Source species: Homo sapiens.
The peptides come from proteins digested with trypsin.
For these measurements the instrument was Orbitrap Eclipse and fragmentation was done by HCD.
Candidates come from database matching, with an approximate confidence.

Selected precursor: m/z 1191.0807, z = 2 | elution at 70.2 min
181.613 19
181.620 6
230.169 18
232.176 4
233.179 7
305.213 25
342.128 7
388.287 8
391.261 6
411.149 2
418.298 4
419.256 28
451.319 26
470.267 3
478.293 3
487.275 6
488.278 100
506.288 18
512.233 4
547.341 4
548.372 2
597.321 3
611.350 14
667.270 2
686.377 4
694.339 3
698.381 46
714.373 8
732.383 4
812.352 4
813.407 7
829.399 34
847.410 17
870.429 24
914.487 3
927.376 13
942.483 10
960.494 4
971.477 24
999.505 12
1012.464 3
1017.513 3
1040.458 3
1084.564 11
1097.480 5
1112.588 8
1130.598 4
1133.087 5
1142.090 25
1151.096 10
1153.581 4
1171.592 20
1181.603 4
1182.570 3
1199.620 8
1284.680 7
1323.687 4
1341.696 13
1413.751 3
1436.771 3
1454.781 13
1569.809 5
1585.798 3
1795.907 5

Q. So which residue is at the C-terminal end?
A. Lysine, i.e. K.

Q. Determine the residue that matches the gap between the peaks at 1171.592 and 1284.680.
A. The spacing comes out at 113.088. That corresponds to leucine or isoleucine (L/I), residue mass 113.084.

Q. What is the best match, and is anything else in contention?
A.
- (tmtpro)-NS(ph)PEDLGLSLTGDSC(cam)K(tmtpro), probability 0.99

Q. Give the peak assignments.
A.
  451.319 y1
  611.350 y2
  698.381 y3
  813.407 y4
  870.429 y5
  971.477 y6
  1084.564 y7
  1171.592 y8
  1284.680 y9
  1341.696 y10
  1454.781 y11
  1569.809 y12
  1795.907 y14
  419.256 b1
  812.352 b4
  927.376 b5
  1040.458 b6
  1097.480 b7
  1153.581 y8-H2O
  1323.687 y10-H2O
  1436.771 y11-H2O
  488.278 b2-H3PO4
  714.373 b4-H3PO4
  829.399 b5-H3PO4
  942.483 b6-H3PO4
  999.505 b7-H3PO4
  1112.588 b8-H3PO4
  1199.620 b9-H3PO4
  1413.751 b11-H3PO4
  1585.798 b13-H3PO4
  391.261 a1
  1012.464 a6
  1142.090 p-H3PO4^2+
  1182.570 p-NH3^2+
  342.128 PED internal
  512.233 PEDLG internal
  305.213 tag ion

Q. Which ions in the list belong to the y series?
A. y1, y2, y3, y4, y5, y6, y7, y8, y9, y10, y11, y12 and y14.

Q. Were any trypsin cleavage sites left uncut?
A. The peptide contains none.

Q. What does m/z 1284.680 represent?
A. The ion at m/z 1284.680 is y9, corresponding to the last 9 residues (LSLTGDSCK), charge 1+.